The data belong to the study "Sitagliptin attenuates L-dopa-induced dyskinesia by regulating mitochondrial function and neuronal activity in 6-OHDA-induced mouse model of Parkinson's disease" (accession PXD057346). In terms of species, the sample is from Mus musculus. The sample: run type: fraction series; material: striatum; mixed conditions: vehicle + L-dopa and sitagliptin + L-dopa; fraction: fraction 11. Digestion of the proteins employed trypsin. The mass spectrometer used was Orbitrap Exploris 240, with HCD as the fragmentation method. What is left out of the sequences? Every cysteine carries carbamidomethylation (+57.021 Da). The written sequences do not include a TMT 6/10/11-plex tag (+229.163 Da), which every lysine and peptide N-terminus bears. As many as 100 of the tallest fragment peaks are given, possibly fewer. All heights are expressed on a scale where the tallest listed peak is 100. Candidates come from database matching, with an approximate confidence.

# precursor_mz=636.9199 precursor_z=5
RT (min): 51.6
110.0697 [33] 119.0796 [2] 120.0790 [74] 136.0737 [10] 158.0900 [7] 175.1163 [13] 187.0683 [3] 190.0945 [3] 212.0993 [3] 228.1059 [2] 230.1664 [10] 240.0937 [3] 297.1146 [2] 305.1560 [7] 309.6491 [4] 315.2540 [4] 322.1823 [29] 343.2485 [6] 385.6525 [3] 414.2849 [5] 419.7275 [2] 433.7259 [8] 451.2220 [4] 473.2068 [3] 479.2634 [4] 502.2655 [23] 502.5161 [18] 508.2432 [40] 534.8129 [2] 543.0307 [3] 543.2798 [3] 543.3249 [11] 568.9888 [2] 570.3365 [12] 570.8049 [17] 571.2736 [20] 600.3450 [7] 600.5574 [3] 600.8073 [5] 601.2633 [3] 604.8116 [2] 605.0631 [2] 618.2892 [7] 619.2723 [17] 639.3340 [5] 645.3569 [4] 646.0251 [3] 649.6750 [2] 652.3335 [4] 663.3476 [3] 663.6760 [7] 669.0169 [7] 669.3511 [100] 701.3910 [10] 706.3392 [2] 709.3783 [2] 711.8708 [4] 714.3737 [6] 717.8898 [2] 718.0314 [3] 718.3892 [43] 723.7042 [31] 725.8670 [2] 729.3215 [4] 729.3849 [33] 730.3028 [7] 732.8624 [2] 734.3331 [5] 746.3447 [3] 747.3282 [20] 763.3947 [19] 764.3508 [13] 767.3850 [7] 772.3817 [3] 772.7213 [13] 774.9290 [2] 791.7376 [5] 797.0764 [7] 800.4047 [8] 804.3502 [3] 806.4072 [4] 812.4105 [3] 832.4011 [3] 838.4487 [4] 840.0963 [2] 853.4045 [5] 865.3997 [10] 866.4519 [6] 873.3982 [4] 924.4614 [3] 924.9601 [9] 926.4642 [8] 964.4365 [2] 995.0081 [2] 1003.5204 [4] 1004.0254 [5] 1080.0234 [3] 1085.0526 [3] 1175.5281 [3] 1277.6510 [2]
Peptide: IAEGEHPKDIREGDYFTQQGEFR - near certain
Elemental formula: C135[13C]8H216N36[15N]2O44
Monoisotopic mass: 3179.6042 Da
Bonds covered: 17 of 22
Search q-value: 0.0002
Observed mass: 3179.563 Da
Residues the ladder does not order: P7-D9, E12-D14
Fragment assignments:
175.1163: y1
322.1823: y2
451.2220: y3
508.2432: y4
764.3508: y6
865.3997: y7
1175.5281: y9
873.3982: y14 2+
772.3817: y17 3+
343.2485: b1
414.2849: b2
543.3249: b3
600.3450: b4
729.3849: b5
433.7259: b6 2+
718.3892: b9 2+
479.2634: b9 3+
774.9290: b10 2+
568.9888: b11 3+
1003.5204: b14 2+
669.3511: b14 3+
1085.0526: b15 2+
723.7042: b15 3+
772.7213: b16 3+
806.4072: b17 3+
158.0900: y1-NH3
305.1560: y2-NH3
618.2892: y5-H2O
619.2723: y5-NH3
309.6491: y5-H2O 2+
746.3447: y6-H2O
747.3282: y6-NH3
730.3028: y12-NH3 2+
709.3783: b9-H2O 2+
995.0081: b14-NH3 2+
315.2540: a1
701.3910: a5
187.0683: internal-EG
570.3365: internal-PKD
110.0697: H immonium
120.0790: F immonium
136.0737: Y immonium
230.1664: tag ion
1004.0254: b14 2+ 13C